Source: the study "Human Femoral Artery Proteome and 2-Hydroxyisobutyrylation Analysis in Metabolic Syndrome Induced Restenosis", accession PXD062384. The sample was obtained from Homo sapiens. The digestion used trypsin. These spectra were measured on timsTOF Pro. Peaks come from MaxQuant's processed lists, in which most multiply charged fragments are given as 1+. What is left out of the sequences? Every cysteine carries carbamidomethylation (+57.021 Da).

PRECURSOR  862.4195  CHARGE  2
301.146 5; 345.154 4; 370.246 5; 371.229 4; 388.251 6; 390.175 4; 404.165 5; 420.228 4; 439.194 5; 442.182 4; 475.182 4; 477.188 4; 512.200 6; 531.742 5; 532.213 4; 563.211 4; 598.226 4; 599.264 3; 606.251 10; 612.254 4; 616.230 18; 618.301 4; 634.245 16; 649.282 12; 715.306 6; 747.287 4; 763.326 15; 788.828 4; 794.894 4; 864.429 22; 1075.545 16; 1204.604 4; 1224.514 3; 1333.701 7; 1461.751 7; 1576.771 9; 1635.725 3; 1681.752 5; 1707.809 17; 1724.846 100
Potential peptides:
- FDEKENVSNCIQLK: high
Modified residues: only the fixed ones
Molecular formula: C73H118N20O26S
Calculated mass: 1722.8247 Da
Matched intensity: 22%
Protein: Malignant T-cell-amplified sequence 1 (MCTS1, Q9ULC4)
Residues: 5-18
Organism: Homo sapiens
Neutral mass: 1722.824 Da
Order not fixed by the main ion series: E3-K4, V7-C10, Q12-K14
Marked peaks:
301.146 5 [unassigned]; 345.154 4 [unassigned]; 370.246 5 [y_3-H2O]; 371.229 4 [y_3-NH3]; 388.251 6 [y_3]; 390.175 4 [unassigned]; 404.165 5 [unassigned]; 420.228 4 [unassigned]; 439.194 5 [unassigned]; 442.182 4 [unassigned]; 475.182 4 [unassigned]; 477.188 4 [unassigned]; 512.200 6 [unassigned]; 531.742 5 [unassigned]; 532.213 4 [unassigned]; 563.211 4 [unassigned]; 598.226 4 [unassigned]; 599.264 3 [unassigned]; 606.251 10 [unassigned]; 612.254 4 [b_10^2]; 616.230 18 [unassigned]; 618.301 4 [unassigned]; 634.245 16 [unassigned]; 649.282 12 [b_5]; 715.306 6 [unassigned]; 747.287 4 [unassigned]; 763.326 15 [b_6]; 788.828 4 [unassigned]; 794.894 4 [unassigned]; 864.429 22 [unassigned]; 1075.545 16 [y_9]; 1204.604 4 [y_10]; 1224.514 3 [unassigned]; 1333.701 7 [unassigned]; 1461.751 7 [y_12]; 1576.771 9 [y_13]; 1635.725 3 [unassigned]; 1681.752 5 [unassigned]; 1707.809 17 [unassigned]; 1724.846 100 [unassigned]